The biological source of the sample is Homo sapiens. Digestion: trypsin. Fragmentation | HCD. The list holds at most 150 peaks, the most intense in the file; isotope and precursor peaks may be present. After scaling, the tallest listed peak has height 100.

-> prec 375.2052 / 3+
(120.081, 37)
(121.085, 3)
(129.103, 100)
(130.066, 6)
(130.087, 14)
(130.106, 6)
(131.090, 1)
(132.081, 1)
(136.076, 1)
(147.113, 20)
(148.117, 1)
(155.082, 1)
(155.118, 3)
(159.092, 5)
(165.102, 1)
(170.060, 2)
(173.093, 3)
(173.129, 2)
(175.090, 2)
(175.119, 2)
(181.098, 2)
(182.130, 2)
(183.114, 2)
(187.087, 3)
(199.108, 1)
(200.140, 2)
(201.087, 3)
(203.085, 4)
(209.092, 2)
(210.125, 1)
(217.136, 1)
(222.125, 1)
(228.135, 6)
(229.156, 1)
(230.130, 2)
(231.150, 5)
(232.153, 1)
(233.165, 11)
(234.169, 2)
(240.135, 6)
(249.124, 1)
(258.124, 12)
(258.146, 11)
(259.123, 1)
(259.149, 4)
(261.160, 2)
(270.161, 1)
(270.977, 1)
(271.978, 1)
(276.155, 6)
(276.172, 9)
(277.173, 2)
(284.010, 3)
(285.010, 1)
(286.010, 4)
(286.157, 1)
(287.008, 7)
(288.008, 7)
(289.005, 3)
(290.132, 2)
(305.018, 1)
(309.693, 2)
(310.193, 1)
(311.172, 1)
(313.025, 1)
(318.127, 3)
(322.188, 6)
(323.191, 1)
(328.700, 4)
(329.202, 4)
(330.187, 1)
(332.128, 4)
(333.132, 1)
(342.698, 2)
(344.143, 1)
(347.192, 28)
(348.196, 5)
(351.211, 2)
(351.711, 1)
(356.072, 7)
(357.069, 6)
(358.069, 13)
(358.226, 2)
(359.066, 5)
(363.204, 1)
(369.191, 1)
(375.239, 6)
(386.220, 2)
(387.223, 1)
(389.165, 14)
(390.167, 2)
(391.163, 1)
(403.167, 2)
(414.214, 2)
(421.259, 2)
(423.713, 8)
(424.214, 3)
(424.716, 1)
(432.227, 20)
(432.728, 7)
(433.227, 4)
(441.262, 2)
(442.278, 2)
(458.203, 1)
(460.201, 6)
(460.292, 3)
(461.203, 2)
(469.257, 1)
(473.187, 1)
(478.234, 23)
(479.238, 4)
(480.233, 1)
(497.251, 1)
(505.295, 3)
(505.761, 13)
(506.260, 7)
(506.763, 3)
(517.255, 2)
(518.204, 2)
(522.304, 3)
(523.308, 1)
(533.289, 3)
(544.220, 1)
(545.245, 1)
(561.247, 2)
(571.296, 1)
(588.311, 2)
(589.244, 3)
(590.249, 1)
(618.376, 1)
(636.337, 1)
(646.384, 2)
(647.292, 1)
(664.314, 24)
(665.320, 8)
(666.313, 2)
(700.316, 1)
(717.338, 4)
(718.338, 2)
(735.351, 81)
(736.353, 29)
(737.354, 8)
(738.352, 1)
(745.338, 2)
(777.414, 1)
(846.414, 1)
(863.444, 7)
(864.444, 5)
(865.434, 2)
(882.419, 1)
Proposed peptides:
* LFKAWMAEK (99%)
Modified residues: none
Formula: C54H82N12O12S
Theoretical neutral mass: 1122.5896 Da
Precursor error: +3.7 ppm
Matched intensity: 76%
Source protein: eIF5-mimic protein 1 (BZW2, Q9Y6E2)
Residues: 190-198
Organism: Homo sapiens
Residues whose order the peaks leave open: none
Assignments:
120.081  imm(F)
121.085  imm(F) isotope
129.103  y1-H2O
130.087  y1-NH3
130.106  y1-H2O isotope
131.090  y1-NH3 isotope
147.113  y1
148.117  y1 isotope
159.092  imm(W)
173.093  int(AE-CO)
175.090  int(MA-CO)
200.140  int(KA)
201.087  int(AE)
203.085  int(MA)
230.130  int(AW-CO)
233.165  a2
234.169  a2 isotope
258.124  int(AW)
258.146  y2-H2O
259.149  y2-H2O isotope
261.160  b2
276.155  y2
276.172  int(FK)
277.173  int(FK) isotope
290.132  int(WM-CO)
318.127  int(WM)
332.128  int(MAE)
333.132  int(MAE) isotope
347.192  y3
348.196  y3 isotope
386.220  int(KAW)
387.223  int(KAW) isotope
389.165  int(AWM)
390.167  int(AWM) isotope
423.713  y7-NH3++
424.214  y7-NH3++ isotope
424.716  y7-NH3++ 2nd isotope
432.227  y7++
432.728  y7++ isotope
433.227  y7++ 2nd isotope
442.278  b4-H2O
460.201  int(AWMA)
460.292  b4
461.203  int(AWMA) isotope
478.234  y4
479.238  y4 isotope
497.251  y8-NH3++
505.761  y8++
506.260  y8++ isotope
506.763  y8++ 2nd isotope
518.204  int(WMAE)
533.289  int(FKAW)
647.292  y5-NH3
664.314  y5
665.320  y5 isotope
717.338  y6-H2O
718.338  y6-H2O isotope
735.351  y6
736.353  y6 isotope
737.354  y6 2nd isotope
738.352  y6 3rd isotope
777.414  b6
846.414  y7-NH3
863.444  y7
864.444  y7 isotope